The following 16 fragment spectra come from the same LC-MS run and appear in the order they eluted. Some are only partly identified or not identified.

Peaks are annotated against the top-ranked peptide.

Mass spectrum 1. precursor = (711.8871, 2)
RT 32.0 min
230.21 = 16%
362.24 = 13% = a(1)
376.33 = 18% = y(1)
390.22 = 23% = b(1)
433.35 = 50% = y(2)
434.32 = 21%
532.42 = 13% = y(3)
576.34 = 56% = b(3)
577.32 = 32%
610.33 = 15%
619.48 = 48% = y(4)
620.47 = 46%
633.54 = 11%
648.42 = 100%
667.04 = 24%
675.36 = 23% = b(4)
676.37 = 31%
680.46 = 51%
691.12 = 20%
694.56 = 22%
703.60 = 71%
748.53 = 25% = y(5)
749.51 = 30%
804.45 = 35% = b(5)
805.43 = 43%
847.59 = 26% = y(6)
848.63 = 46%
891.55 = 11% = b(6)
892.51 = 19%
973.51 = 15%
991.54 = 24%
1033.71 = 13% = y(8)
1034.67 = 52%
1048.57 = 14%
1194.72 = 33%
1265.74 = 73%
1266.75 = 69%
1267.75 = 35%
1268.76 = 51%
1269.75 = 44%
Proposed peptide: (tmt)-C(cam)GEVESVGK(tmt)
Match confidence: 99%
Alternatives: none in contention

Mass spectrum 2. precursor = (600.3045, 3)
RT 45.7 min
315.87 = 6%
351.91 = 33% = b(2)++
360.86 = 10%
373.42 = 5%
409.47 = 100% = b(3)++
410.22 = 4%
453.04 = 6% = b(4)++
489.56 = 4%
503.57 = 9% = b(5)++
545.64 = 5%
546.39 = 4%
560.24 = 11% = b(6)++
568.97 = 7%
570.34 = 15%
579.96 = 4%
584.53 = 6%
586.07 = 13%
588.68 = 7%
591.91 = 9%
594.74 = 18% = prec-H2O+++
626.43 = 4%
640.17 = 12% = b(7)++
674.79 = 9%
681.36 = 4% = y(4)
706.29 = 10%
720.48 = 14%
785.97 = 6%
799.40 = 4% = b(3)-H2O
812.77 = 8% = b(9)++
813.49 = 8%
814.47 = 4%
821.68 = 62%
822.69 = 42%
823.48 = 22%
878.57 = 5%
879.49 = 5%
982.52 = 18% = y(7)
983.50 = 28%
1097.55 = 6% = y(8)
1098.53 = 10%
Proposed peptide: (tmt)-K(tmt)DDSTLC(cam)C(cam)WR
Match confidence: 99%
Alternatives: none in contention

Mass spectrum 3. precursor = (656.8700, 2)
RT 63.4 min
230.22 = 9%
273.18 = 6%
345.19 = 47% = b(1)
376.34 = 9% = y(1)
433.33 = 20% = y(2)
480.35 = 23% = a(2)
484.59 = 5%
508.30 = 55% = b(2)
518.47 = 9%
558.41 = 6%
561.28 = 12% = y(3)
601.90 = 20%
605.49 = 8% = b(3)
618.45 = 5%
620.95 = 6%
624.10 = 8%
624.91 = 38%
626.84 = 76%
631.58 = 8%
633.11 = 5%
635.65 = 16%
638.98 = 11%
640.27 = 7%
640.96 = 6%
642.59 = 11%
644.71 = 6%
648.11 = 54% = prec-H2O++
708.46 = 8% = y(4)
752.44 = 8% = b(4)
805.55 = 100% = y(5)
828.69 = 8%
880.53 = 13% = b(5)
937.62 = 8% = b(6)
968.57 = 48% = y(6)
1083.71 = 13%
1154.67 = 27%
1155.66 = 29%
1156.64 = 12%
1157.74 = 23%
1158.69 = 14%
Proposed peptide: (tmt)-DYPFQGK(tmt)
Match confidence: 99%
Alternatives: none in contention

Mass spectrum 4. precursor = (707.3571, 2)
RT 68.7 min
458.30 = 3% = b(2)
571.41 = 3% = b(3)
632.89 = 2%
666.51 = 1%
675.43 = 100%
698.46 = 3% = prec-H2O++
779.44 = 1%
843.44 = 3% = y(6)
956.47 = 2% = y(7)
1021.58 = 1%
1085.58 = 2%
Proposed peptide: (tmt)-VELPTC(cam)M(ox)YR
Match confidence: 90%
Alternatives: none in contention

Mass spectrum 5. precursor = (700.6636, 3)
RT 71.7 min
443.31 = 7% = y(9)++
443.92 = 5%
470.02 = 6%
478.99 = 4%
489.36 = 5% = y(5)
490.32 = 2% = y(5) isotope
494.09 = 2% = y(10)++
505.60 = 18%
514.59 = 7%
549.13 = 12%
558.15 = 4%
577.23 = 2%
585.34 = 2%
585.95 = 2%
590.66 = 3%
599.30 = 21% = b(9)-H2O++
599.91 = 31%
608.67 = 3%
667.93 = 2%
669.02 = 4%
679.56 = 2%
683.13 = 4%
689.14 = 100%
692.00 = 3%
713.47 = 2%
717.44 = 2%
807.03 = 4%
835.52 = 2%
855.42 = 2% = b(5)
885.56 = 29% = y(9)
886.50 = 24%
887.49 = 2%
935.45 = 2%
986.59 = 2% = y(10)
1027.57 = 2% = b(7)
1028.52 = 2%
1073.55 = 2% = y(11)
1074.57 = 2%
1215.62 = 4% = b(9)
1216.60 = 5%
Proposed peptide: (tmt)-SM(ox)DEFTASTPADLGEAGR
Match confidence: 90%
Alternatives: none in contention

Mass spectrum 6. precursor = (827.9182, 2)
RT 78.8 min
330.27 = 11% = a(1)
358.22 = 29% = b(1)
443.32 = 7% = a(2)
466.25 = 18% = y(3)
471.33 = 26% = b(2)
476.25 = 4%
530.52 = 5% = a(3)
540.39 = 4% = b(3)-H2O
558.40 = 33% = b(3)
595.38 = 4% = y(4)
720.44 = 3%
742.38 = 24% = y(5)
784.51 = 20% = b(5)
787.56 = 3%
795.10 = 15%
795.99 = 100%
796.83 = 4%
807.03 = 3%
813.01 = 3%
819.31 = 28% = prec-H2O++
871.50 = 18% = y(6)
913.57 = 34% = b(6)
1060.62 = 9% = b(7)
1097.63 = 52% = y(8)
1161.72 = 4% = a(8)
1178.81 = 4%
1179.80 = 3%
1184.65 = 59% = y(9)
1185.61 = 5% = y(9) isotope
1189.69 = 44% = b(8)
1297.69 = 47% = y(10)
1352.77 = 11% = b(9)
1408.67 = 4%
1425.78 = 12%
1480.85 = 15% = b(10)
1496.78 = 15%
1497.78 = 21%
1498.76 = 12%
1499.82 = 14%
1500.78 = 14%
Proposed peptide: (tmt)-QISPEEFEYQR
Match confidence: 99%
Alternatives: none in contention

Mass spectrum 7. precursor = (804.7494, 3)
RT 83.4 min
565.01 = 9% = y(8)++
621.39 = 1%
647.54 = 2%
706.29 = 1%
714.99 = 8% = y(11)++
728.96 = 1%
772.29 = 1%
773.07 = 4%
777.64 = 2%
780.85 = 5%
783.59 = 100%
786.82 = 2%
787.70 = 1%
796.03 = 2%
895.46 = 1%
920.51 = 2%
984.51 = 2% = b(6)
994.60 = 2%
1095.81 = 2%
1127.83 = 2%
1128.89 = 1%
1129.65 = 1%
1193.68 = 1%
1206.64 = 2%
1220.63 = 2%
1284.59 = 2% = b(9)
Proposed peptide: (tmt)-MMETM(ox)DQGDVIIRPSSK(tmt)
Match confidence: 55%
Alternatives: (tmt)-M(ox)METMDQGDVIIRPSSK(tmt) (20%); (tmt)-MM(ox)ETMDQGDVIIRPSSK(tmt) (15%)
Same sequence; the site is what is uncertain.

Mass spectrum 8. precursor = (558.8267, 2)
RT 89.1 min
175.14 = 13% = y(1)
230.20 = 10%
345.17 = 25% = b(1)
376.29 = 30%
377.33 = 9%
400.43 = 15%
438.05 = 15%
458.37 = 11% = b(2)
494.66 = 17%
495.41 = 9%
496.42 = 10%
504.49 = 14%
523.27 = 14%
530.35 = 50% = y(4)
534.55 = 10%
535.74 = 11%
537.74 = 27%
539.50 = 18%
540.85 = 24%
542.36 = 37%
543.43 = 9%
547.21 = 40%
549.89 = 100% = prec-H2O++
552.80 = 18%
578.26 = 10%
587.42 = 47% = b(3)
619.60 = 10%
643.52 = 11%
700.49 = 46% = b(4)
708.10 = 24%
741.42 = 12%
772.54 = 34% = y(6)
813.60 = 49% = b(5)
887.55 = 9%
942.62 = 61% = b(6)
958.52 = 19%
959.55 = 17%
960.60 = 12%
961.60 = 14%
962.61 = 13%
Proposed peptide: (tmt)-DLELLER
Match confidence: 98%
Alternatives: none in contention

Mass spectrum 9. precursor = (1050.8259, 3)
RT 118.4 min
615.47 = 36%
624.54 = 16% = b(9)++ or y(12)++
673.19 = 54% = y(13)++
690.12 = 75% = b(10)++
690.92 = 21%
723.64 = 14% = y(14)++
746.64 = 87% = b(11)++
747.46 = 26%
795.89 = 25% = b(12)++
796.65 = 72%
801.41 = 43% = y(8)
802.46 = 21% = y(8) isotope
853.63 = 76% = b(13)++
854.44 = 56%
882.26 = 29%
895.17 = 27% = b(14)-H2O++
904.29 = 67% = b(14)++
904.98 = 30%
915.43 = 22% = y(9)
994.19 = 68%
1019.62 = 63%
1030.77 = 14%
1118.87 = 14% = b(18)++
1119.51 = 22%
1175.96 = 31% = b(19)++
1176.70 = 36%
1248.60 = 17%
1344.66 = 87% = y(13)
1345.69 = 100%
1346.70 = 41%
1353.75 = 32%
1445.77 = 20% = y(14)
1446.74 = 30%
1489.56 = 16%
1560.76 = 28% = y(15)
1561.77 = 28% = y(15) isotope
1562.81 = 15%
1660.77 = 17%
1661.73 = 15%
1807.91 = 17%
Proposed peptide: (tmt)-SSQHSLC(cam)SMMIVDTPGFQNPEQGGSAR
Match confidence: 90%
Alternatives: none in contention

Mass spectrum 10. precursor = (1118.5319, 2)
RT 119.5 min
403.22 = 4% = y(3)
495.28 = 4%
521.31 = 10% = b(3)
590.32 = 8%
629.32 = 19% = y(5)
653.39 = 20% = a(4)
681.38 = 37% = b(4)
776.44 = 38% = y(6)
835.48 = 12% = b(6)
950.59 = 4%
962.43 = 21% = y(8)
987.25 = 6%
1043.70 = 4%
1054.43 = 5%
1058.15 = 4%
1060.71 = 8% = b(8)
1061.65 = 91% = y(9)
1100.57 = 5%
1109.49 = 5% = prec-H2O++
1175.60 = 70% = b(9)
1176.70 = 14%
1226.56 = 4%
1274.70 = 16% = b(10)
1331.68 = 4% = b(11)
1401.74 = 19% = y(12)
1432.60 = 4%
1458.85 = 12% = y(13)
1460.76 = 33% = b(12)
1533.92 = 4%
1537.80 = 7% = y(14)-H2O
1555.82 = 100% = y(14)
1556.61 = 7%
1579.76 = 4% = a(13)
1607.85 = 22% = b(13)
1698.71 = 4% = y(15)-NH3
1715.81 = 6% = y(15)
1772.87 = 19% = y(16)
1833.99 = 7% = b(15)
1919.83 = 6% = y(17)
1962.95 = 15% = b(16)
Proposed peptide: (tmt)-SFGC(cam)PGPQDVGEFPEEVR
Match confidence: 99%
Alternatives: none in contention

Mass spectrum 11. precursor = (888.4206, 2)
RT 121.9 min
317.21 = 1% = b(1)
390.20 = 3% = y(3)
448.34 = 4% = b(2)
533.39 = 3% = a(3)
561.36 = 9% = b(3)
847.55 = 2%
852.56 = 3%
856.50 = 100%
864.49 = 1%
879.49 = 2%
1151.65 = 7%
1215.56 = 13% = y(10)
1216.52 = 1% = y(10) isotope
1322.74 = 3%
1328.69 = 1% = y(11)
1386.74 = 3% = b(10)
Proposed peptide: (tmt)-SMIPSFM(ox)TMDQSR
Match confidence: 50%
Alternatives: (tmt)-SMIPSFMTM(ox)DQSR (35%)
Same sequence; the site is what is uncertain.

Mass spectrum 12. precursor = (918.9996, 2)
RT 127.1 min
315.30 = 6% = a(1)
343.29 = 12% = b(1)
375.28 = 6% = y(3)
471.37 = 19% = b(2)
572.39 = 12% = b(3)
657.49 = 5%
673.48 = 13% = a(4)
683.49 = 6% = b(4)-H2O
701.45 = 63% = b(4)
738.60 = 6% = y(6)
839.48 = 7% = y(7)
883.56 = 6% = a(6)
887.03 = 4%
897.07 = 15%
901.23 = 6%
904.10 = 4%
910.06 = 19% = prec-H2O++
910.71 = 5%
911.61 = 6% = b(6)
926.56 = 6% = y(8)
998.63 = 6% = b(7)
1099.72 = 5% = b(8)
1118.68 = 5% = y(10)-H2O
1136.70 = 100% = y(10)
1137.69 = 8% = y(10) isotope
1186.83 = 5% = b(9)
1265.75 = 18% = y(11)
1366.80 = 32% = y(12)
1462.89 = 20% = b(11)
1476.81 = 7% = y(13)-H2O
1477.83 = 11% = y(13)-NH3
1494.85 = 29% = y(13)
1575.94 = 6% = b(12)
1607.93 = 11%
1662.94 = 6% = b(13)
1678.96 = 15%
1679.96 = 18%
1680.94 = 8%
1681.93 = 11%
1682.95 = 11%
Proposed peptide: (tmt)-LQTEPLSTSFEISR
Match confidence: 99%
Alternatives: none in contention

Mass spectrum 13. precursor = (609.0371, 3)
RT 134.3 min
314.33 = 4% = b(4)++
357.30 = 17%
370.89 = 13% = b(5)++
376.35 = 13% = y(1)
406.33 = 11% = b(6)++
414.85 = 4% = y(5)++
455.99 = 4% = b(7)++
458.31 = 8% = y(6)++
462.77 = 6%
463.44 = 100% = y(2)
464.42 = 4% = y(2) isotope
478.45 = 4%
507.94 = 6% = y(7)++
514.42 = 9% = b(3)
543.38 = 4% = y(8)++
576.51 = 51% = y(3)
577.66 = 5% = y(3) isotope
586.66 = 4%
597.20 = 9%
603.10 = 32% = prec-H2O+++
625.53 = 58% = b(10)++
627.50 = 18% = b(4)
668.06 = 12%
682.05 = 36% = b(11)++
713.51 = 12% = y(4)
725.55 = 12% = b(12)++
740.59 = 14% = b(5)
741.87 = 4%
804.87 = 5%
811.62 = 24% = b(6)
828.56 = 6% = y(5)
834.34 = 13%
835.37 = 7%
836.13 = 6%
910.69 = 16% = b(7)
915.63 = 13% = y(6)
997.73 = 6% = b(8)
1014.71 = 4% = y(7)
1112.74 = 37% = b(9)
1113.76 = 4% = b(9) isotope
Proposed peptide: (tmt)-GNIILAVSDHISK(tmt)
Match confidence: 99%
Alternatives: none in contention

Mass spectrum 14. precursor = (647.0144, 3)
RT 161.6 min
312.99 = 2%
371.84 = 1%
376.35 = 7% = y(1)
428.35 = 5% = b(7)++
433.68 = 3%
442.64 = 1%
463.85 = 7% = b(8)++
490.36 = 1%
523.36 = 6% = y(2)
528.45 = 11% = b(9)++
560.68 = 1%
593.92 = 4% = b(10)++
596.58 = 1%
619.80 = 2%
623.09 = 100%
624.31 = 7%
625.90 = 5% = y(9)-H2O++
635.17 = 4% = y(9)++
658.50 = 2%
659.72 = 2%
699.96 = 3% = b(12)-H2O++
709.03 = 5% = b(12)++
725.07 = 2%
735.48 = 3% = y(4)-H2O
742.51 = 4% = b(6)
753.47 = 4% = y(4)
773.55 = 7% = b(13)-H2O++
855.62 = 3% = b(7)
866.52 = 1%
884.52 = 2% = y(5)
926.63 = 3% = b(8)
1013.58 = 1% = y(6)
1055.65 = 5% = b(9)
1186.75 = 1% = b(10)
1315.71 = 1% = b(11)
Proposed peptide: (tmt)-AELAGALAEMETM(ox)K(tmt)
Match confidence: 99%
Alternatives: none in contention

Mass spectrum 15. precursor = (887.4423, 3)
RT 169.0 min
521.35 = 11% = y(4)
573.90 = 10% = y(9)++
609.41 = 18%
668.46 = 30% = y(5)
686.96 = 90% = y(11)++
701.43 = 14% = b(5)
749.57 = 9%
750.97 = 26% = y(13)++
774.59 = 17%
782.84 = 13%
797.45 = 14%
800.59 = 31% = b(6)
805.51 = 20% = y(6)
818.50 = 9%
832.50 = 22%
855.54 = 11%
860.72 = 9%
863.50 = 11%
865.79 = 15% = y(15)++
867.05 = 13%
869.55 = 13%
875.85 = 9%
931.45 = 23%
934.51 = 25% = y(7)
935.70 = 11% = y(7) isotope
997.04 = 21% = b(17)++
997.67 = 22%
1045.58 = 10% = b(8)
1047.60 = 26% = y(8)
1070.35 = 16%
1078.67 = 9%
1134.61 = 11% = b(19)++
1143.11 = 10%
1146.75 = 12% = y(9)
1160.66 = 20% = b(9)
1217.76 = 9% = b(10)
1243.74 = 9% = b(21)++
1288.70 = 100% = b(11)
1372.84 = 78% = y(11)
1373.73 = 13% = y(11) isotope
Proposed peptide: (tmt)-VNGSNVMNDGAPEVLEHFQAFR
Match confidence: 99%
Alternatives: none in contention

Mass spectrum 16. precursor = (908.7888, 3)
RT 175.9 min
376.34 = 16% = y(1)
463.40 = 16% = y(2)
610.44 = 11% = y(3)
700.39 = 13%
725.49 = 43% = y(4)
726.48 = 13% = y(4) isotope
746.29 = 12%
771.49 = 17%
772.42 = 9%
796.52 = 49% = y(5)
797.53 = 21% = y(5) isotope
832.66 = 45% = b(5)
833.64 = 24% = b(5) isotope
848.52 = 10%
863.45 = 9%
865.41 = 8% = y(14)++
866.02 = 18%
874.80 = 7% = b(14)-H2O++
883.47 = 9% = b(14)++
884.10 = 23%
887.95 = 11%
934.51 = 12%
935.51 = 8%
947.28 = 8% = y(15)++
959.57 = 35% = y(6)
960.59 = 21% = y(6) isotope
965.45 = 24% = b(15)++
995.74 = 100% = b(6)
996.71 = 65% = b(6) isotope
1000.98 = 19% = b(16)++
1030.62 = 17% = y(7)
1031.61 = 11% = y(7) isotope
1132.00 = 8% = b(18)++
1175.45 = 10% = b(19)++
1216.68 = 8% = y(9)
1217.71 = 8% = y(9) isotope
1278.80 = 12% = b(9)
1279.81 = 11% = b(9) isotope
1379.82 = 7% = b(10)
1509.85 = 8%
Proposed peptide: (tmt)-FQLTLYPDATEGEAYADM(ox)SK(tmt)
Match confidence: 99%
Alternatives: none in contention

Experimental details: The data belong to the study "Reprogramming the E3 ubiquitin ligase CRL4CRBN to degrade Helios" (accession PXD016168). This sample is of Homo sapiens origin. Experimental condition: run type: fraction series; strain: Jurkat; material: cells; health: T-cell acute lymphoblastic leukemia cell line; time: 4 hours; tmt channels: vehicle (DMSO) x3, ALV1 1 µM, ALV2 1 µM; fraction: 12. Digestion: trypsin. Mass spectrometer Orbitrap Fusion Lumos, fragmentation CID. Fragment masses are of low resolution, good to about 0.5 m/z.